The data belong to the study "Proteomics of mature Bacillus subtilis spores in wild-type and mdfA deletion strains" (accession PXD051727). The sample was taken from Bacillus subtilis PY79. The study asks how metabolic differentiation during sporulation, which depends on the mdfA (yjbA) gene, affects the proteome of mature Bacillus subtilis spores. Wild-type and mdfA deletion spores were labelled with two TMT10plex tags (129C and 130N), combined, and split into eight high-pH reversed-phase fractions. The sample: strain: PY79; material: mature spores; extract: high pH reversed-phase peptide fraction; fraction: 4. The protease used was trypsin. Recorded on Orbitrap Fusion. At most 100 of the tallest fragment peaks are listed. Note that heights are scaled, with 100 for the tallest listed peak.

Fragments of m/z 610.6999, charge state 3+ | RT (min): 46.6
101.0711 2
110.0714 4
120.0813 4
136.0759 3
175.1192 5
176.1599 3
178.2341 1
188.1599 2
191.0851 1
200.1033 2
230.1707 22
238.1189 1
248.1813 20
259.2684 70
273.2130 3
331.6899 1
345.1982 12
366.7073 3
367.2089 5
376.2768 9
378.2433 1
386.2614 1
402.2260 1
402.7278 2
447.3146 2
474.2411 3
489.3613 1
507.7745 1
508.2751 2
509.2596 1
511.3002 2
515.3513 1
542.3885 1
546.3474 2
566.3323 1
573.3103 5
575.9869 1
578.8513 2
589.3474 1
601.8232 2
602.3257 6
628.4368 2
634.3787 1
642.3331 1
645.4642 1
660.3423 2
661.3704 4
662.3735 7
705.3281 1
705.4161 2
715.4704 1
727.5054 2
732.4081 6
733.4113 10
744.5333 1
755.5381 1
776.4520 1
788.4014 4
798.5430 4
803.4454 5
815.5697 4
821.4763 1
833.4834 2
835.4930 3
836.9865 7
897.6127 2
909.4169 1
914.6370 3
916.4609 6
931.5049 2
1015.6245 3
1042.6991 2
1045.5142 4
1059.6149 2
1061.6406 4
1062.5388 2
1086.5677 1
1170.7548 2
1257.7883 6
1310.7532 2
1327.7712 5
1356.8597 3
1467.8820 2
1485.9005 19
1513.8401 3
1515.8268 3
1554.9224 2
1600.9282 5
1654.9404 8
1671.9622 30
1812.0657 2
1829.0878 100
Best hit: [TMT6plex]-N[Deamidated]EVSQQVAVLK[TMT6plex]R
Assignment confidence: 99%
PTMs: a TMT 6/10/11-plex tag on the N-terminus, deamidation on N1 and a TMT 6/10/11-plex tag on K11; Formula: C74[13C]8H142N20[15N]2O24; Calculated monoisotopic mass: 1829.0776 Da; Explained intensity: 23%; Protein: Serine--tRNA ligase (serS, P37464); Location: 53-64; Organism: Bacillus subtilis; Neutral mass: 1829.078 Da
Fragment ions: 175.12 (y1), 645.46 (y3), 744.53 (y4), 815.57 (y5), 914.64 (y6), 1042.70 (y7), 1170.75 (y8), 1257.79 (y9), 1356.86 (y10), 1485.90 (y11), 345.20 (b1), 474.24 (b2), 573.31 (b3), 660.34 (b4), 788.40 (b5), 916.46 (b6), 1086.57 (b8), 515.35 (y2-NH3), 628.44 (y3-NH3), 727.51 (y4-NH3), 798.54 (y5-NH3), 897.61 (y6-NH3), 1467.88 (y11-H2O), 642.33 (b4-H2O), 101.07 (imm Q), 230.17 (tag ion)